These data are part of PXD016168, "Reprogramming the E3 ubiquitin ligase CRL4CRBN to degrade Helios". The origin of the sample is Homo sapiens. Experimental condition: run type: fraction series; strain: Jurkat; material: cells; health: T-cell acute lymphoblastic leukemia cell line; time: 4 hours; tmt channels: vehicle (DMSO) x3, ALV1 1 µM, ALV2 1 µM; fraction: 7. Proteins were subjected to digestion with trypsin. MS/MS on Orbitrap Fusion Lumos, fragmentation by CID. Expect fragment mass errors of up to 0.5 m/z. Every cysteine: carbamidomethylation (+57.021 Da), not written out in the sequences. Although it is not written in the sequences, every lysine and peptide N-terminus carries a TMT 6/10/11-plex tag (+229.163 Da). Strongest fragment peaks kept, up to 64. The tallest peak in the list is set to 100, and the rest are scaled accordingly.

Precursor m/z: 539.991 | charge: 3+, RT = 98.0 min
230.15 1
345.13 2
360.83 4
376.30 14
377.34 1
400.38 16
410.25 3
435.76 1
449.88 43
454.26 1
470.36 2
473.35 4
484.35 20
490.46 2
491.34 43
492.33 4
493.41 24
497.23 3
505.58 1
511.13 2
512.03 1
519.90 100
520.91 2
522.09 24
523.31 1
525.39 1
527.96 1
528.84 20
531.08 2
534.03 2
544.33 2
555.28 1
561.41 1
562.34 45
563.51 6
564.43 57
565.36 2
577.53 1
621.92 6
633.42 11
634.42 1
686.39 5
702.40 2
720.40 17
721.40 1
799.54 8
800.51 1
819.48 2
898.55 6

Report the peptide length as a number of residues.
Length: 12 residues.

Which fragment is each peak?
y1 at 376.30; y2 at 491.34; y3 at 562.34; y4 at 633.42; y5 at 720.40; y5++ at 360.83; y6 at 819.48; y6++ at 410.25; y8++ at 531.08; b5 at 686.39; b6 at 799.54; b7 at 898.55; b7++ at 449.88; b8++ at 493.41; b9++ at 528.84; b10++ at 564.43; b11++ at 621.92; y2-H2O at 473.35; y3-H2O at 544.33; y5-H2O at 702.40; y8-H2O++ at 522.09; b8-H2O++ at 484.35; b9-H2O++ at 519.90; b2 or b6++ at 400.38; p-H2O+++ at 534.03; y1 M+1 at 377.34; y2 M+1 at 492.33; y3 M+1 at 563.51; y4 M+1 at 634.42; y5 M+1 at 721.40; b6 M+1 at 800.51

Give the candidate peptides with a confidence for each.
  GISAQIVSAADK (confidence 0.99)

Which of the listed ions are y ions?
y1, y2, y3, y4, y5, y6 and y8.

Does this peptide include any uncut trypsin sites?
None.

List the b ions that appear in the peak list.
b5, b6, b7, b8, b9, b10 and b11.